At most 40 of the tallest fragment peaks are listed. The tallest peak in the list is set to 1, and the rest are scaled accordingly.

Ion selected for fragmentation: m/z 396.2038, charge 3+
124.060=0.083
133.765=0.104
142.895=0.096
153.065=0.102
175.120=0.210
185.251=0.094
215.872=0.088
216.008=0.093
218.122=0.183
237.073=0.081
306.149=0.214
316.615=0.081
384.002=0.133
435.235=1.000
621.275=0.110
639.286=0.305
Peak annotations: {"y1 +R": 175.120, "y3 +PY": 435.235, "y3++": 218.122, "b6": 639.286, "b6-H2O": 621.275}
Plausible peptides:
* DGNKSHIPYR, 90%
PTMs: none
Theoretical neutral mass: 1185.5891 Da
Bond coverage: 3 of 9
Source protein: Kinesin-like protein (LOC113504608, A0A7E5WR31)
Taxon: Trichoplusia ni
Stretches of unproven order: D1-H6, P8-Y9

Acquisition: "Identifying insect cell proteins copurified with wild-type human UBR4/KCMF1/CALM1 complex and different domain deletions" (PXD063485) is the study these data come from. organism=Trichoplusia ni. The digesting enzyme was Asp-N. The instrument was Orbitrap Exploris 480, and the fragmentation method was HCD.